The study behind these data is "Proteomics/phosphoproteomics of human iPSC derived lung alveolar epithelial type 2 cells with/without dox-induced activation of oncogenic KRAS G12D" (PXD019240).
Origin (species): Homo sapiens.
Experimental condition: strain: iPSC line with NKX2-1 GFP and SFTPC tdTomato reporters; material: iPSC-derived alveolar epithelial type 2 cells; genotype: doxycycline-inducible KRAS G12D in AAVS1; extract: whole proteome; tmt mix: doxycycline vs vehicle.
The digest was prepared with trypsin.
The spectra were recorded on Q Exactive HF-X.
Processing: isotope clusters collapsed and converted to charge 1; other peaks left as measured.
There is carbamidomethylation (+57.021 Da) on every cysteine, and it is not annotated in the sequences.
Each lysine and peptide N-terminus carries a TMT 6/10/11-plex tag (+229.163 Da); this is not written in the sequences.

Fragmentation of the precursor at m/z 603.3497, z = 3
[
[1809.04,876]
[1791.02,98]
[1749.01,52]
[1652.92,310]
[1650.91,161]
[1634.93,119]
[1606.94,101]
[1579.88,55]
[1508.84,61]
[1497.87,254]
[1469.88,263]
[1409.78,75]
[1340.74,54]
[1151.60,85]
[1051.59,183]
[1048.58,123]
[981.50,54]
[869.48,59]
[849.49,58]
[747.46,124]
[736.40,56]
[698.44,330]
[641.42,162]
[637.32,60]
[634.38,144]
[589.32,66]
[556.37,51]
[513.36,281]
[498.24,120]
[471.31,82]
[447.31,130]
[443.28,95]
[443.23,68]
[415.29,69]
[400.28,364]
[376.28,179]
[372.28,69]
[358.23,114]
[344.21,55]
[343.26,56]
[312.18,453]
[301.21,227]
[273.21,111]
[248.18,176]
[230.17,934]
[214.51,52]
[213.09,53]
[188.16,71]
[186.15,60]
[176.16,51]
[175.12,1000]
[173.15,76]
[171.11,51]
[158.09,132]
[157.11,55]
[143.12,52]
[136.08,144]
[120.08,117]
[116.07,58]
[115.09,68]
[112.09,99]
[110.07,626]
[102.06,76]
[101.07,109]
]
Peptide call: AVIQGLETLRGEHR, 99%
PTMs: only the fixed ones
Error: +0.3 ppm
Bond coverage: 8 of 13
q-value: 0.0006
Species: Homo sapiens
Residues whose order the peaks leave open: L6-R10, G11-E12
Fragment annotation: y1 175.12 | y2 312.18 | y4 498.24 | b1 301.21 | b2 400.28 | b3 513.36 | b4 641.42 | b5 698.44 | y1-H2O 157.11 | y1-NH3 158.09 | y5-NH3 637.32 | a1 273.21 | a2 372.28 | imm Q 101.07 | imm E 102.06 | imm H 110.07 | imm R-NH3 112.09 | intact tag 230.17